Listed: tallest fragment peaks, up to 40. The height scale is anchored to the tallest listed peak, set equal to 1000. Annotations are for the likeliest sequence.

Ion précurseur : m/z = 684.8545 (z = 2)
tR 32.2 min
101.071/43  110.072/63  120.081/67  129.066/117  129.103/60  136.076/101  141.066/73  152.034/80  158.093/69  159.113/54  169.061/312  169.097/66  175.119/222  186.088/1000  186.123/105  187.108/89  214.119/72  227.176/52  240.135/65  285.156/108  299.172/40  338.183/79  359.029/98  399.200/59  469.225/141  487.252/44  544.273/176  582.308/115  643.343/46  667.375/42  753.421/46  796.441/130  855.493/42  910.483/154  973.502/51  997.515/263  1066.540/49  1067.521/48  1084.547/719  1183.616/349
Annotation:
y1 175.119
y2 338.183
y3 469.225
y4 582.308
y6 796.441
y7 910.483
y8 997.515
y9 1084.547
y10 1183.616
b2 186.088
b3 285.156
y9-H2O 1066.540
y9-NH3 1067.521
b2-NH3 169.061
a2 158.093
internal VS-CO 159.113
internal VS-H2O 169.097
internal VS 187.108
immonium Q 101.071
immonium Y 136.076
Interpretation: GQVSSNLTIMYR (almost certain, 99%)
PTMs: none
Calculated monoisotopic mass: 1367.6867 Da
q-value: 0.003
Observed mass: 1367.694 Da
Termini: one end was not made by the enzyme

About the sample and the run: The protease used was trypsin. The experiment used Q Exactive as its mass spectrometer.